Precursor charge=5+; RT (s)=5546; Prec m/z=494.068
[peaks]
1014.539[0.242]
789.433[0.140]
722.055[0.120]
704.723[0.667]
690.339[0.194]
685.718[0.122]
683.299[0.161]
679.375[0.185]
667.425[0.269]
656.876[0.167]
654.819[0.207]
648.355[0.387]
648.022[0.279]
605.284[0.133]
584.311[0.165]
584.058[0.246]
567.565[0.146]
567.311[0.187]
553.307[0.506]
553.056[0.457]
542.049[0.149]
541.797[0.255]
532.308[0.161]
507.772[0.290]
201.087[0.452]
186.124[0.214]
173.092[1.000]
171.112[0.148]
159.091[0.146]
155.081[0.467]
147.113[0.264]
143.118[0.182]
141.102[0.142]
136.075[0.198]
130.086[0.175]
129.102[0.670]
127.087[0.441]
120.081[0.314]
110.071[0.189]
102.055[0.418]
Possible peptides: {"AEGPGLSRTGVELGKPTHFTVNAK": "90%"}
Monoisotopic mass: 2465.3027 Da | Intensity explained: 66% | Backbone bonds with an ion: 9 of 23 | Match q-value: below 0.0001 | Protein match: Filamin-A (FLNA, P21333) | Precursor neutral mass: 2465.304 Da
Identified fragments: a2 = 173.092, y1-H2O = 129.102, y20^3+ = 704.723, int(GP) = 155.081, b2 = 201.087, int(GP-CO) = 127.087, Imm-E = 102.055, y12-NH3^2+ = 648.355, Imm-F = 120.081, y9^2+ = 507.772, y18^3+ = 648.022, y1 = 147.113, y9 = 1014.539, int(GK) = 186.124, Imm-H = 110.071, y6 = 679.375, int(GL-CO) = 143.118, y1-NH3 = 130.086, y12^2+ = 656.876, y5 = 532.308, int(GL) = 171.112, y19^3+ = 685.718

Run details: The sample is from Homo sapiens. Sample conditions: material: brain; extract: sarkosyl-insoluble fraction; clinical group: Parkinson's disease; method: label-free LC-MS/MS, Q Exactive Plus. Enzyme used for proteolysis: trypsin. Precursor fragmentation: HCD.